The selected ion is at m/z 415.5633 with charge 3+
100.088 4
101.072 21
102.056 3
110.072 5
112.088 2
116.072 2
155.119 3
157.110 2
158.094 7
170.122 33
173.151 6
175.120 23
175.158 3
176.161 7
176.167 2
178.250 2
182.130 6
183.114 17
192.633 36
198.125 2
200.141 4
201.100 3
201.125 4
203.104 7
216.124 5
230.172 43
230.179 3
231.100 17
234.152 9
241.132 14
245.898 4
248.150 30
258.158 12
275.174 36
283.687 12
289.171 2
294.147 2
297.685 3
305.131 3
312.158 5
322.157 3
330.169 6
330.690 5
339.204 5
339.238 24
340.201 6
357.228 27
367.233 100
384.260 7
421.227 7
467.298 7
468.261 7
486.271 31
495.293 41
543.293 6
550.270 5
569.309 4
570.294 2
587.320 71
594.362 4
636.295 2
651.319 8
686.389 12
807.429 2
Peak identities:
175.120	y1 +R
322.157	y2 +M[+15.9949]
421.227	y3 +V
550.270	y4 +Q[+0.9840]
651.319	y5 +T
367.233	b1 +[+229.1629]-H
495.293	b2 +Q
248.150	b2^2+
594.362	b3 +V
297.685	b3^2+
157.110	y1-H2O
158.094	y1-NH3
258.158	y2-CH4SO
305.131	y2-NH3
357.228	y3-CH4SO
486.271	y4-CH4SO
587.320	y5-CH4SO
686.389	y6-CH4SO
289.171	b3-NH3^2+
339.204	b4-H2O^2+
807.429	b5-NH3
339.238	a1
467.298	a2
312.158	internal VTQ[+0.9840]-H2O
330.169	internal VTQ[+0.9840]
101.072	Q immonium
110.072	H immonium
112.088	R-NH3 immonium
230.172	cleaved tag
Possible peptides:
1) [+229.1629]-HQVTQ[+0.9840]VM[+15.9949]R	99%
Mods: a TMT 6/10/11-plex tag on the N-terminus, deamidation on Q5 and oxidation on M7
Molecular formula: C49[13C]4H90N15[15N]O16S
Theoretical neutral mass: 1243.6546 Da
Precursor error: +10.8 ppm
Share of listed intensity explained: 64%
Organism: Desulfitobacterium hafniense
Precursor neutral mass: 1243.668 Da

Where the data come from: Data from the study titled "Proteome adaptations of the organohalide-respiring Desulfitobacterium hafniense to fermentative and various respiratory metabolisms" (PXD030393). The sample was obtained from Desulfitobacterium hafniense DCB-2. Experimental condition: strain: DCB-2; material: cells; extract: OFF-Gel peptide fraction; fraction: 09. Protein digestion was performed with trypsin. Tandem mass spectra were obtained on Orbitrap Fusion Lumos by means of HCD fragmentation.